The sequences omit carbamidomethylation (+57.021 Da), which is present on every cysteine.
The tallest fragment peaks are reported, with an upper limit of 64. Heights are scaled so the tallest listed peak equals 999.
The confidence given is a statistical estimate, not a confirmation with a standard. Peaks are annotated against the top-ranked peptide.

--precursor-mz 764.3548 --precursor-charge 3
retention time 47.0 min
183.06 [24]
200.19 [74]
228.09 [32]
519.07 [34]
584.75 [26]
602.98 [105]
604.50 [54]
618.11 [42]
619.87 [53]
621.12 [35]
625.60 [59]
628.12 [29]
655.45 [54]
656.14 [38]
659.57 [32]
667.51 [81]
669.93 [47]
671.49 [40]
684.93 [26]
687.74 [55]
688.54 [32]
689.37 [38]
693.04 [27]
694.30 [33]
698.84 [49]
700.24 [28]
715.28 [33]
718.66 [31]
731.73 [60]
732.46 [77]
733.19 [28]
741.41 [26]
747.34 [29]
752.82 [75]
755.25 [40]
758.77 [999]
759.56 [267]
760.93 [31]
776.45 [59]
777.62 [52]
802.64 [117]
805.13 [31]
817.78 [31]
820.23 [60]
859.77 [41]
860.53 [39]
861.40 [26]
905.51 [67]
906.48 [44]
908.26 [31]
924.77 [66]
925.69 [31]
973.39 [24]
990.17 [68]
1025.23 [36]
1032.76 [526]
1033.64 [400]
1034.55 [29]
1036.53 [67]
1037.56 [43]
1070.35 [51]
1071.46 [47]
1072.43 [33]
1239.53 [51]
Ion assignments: 1032.76 is y19 2+, 802.64 is y15 2+, 602.98 is y11 2+, 667.51 is y12 2+, 200.19 is a2, 1036.53 is y9, 905.51 is y8, 776.45 is y7, 906.48 is y8 isotope, 1037.56 is y9 isotope, 689.37 is y6, 228.09 is b2
Ranking: {"QVSEEDGRGEPAMESSQIVSR": "high"}
Modified residues: none
Formula: C91H151N29O38S
Calculated mass: 2290.0496 Da
Precursor error: -3.0 ppm
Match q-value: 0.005
Source protein: Pericentriolar material 1 protein (PCM1, Q15154)
Residues the ladder does not order: Q1-V2, S3-D6, G7-G9, P11-A12, S16-R21

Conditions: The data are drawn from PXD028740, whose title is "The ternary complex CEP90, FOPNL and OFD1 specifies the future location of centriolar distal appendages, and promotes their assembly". Sample: Homo sapiens. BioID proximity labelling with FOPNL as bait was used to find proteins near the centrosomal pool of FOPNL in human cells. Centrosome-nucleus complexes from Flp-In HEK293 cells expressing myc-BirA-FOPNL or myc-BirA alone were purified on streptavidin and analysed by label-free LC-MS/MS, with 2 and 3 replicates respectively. Sample details: strain: HEK293 Flp-In T-REx; material: centrosome-nucleus complexes; extract: streptavidin pull-down (BioID). The proteins underwent trypsin digestion. Fragmentation by CID; spectra measured on Orbitrap Fusion. Fragment tolerance: 0.5 m/z.